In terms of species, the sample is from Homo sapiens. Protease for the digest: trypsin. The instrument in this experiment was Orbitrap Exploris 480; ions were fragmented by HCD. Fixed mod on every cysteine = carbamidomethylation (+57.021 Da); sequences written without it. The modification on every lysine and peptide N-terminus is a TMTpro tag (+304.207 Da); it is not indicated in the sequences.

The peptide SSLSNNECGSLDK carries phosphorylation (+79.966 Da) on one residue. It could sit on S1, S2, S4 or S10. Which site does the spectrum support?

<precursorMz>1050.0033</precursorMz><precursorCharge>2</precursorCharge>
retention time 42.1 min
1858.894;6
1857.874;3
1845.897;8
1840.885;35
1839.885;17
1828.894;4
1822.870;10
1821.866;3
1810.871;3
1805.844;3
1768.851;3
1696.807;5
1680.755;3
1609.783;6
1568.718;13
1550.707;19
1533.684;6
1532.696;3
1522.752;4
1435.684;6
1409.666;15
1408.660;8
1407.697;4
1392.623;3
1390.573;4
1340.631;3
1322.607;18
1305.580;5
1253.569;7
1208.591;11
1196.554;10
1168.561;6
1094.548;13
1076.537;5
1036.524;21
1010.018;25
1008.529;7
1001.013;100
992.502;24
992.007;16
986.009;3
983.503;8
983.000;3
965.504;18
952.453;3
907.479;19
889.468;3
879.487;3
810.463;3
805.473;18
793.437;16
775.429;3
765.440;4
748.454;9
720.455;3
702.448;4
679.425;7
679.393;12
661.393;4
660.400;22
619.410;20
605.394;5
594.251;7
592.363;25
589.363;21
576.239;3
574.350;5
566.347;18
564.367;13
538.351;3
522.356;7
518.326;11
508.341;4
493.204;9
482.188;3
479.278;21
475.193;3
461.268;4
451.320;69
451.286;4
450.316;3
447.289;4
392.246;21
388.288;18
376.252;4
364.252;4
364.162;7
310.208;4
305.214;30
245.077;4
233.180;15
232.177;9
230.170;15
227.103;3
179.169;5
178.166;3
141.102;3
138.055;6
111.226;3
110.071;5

Modified at S10: SSLSNNECGS[Phospho]LDK. Looking at b5+ at 793.437, b6+ at 907.479 and b7+ at 1036.524, the match is with S10, not with S4. The site that agrees with b2+ at 479.278, b3+ at 592.363 and b7+ at 1036.524 is S10 and not S2. b2+ at 479.278, b3+ at 592.363 and b7+ at 1036.524 will fit S10 but will not fit S1.

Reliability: 99%
Explained peaks: y1+ +K at 451.320, y2+ +D at 566.347, y3+ +L at 679.425, b1+ +S at 392.246, b2+ +S at 479.278, b3+ +L at 592.363, b4+ +S at 679.393, b5+ +N at 793.437, b6+ +N at 907.479, b7+ +E at 1036.524, b8+ +C at 1196.554, b9+ +G at 1253.569, y4-H3PO4+ at 748.454, y5-H3PO4+ at 805.473, y6-H3PO4+ at 965.504, y7-H3PO4+ at 1094.548, y8-H3PO4+ at 1208.591, y10-H3PO4+ at 1409.666, y11-H3PO4+ at 1522.752, y12-H3PO4+ at 1609.783, b2-H2O+ at 461.268, b3-H2O+ at 574.350, b5-H2O+ at 775.429, b6-H2O+ at 889.468, b10-H3PO4+ at 1322.607, b11-H3PO4+ at 1435.684, b12-H3PO4+ at 1550.707, a1+ at 364.252, a2+ at 451.286, a3+ at 564.367, a5+ at 765.440, a6+ at 879.487, a7+ at 1008.529, a8+ at 1168.561, p-H3PO4++ at 1001.013, whole tag at 305.214